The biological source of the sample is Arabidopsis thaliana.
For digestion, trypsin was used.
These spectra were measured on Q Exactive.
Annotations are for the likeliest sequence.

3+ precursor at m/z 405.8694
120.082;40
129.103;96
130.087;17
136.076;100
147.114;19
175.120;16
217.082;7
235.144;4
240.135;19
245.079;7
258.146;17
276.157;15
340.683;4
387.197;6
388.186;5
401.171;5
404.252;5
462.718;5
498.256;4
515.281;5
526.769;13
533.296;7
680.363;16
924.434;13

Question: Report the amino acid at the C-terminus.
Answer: K, that is, lysine.

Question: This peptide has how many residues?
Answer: A total of 9 residues.

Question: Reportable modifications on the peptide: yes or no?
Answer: The answer is no.

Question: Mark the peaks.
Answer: 120.08 is F immonium, 129.10 is y(1)-H2O, 130.09 is y(1)-NH3, 136.08 is Y immonium, 147.11 is y(1), 217.08 is internal DE-CO, 245.08 is internal DE, 258.15 is y(2)-H2O, 276.16 is y(2), 340.68 is y(5)^2, 404.25 is y(3), 462.72 is y(7)^2, 515.28 is y(4)-H2O, 526.77 is y(8)^2, 533.30 is y(4), 680.36 is y(5), 924.43 is y(7)

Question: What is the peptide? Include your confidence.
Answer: YKDEFEKEK, probability 0.99

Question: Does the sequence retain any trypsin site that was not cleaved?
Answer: Uncut after K2 and K7; total 2.

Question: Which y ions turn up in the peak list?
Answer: y1, y2, y3, y4, y5, y7 and y8.